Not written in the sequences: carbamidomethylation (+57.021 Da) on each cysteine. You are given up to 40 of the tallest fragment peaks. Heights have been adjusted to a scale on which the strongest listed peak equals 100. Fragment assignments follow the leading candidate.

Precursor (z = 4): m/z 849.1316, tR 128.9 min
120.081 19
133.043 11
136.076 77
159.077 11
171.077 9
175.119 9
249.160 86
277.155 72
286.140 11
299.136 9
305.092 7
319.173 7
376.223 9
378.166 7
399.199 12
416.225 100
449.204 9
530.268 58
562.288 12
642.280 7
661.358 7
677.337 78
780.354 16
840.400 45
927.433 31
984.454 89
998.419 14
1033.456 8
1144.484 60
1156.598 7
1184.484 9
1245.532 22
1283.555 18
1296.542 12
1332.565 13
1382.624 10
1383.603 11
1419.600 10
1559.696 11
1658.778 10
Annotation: 175.119 -> y1 +R, 319.173 -> y3 +GS, 416.225 -> y4 +P, 530.268 -> y5 +N, 677.337 -> y6 +F, 840.400 -> y7 +Y, 927.433 -> y8 +S, 984.454 -> y9 +G, 1144.484 -> y10 +C, 1245.532 -> y11 +T, 1332.565 -> y12 +S, 1419.600 -> y13 +S, 1184.484 -> y23^2, 277.155 -> b2 +IY, 376.223 -> b3 +V, 562.288 -> b5 +DA, 661.358 -> b6 +V, 1559.696 -> b14, 780.354 -> b14^2, 1658.778 -> b15 +V, 399.199 -> y4-17, 249.160 -> a2, 159.077 -> internal SA, 286.140 -> internal VDA, 305.092 -> internal CGS, 378.166 -> internal YVD, 449.204 -> internal YVDA, 120.081 -> F immonium, 133.043 -> C(cam) immonium, 136.076 -> Y immonium
Leading candidate: IYVDAVIN(+0.98)HMCGNAVSAGTSSTCGSYFNPGSR
Estimated confidence: 0.50
Runners-up: IYVDAVINHMCGN(+0.98)AVSAGTSSTCGSYFNPGSR (0.45)
The peaks do not settle the modification site.

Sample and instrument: The sample was taken from Homo sapiens. Experimental condition: material: stimulated saliva; extract: LysC and trypsin digest; method: nano-LC C18 reversed phase, Q Exactive HF, top12 DDA HCD. Digestion of the proteins employed trypsin. Fragmentation used: HCD.